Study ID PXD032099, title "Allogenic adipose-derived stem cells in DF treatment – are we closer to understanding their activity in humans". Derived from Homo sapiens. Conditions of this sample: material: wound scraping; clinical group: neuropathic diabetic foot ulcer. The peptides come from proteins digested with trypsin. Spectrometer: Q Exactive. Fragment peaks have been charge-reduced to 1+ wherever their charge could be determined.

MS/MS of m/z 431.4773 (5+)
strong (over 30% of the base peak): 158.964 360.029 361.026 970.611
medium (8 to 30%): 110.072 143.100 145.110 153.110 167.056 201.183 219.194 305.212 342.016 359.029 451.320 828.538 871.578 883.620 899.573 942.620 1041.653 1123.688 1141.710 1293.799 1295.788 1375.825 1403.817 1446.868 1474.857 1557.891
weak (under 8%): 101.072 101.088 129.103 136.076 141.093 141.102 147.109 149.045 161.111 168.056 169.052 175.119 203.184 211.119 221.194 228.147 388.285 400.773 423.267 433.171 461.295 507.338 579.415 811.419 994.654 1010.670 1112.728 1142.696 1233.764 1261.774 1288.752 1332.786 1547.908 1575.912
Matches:
#1 ARPAK(+304.21)AAATQK(+304.21)K(+304.21), 99%
PTMs: an iTRAQ 8-plex tag on K5, an iTRAQ 8-plex tag on K11 and an iTRAQ 8-plex tag on K12
Molecular formula: C74[13C]21H169N28[15N]3O24
Neutral mass: 2152.350 Da
Residues whose order the peaks leave open: A1-R2, P3-K5
Peak labels: 101.07 Q immonium; 211.12 b2-NH3; 228.15 b2; 305.21 tag ion; 451.32 y1; 828.54 b5; 871.58 a6; 883.62 y2; 899.57 b6; 942.62 a7; 970.61 b7; 994.65 y3-NH3; 1041.65 b8; 1112.73 y4; 1142.70 b9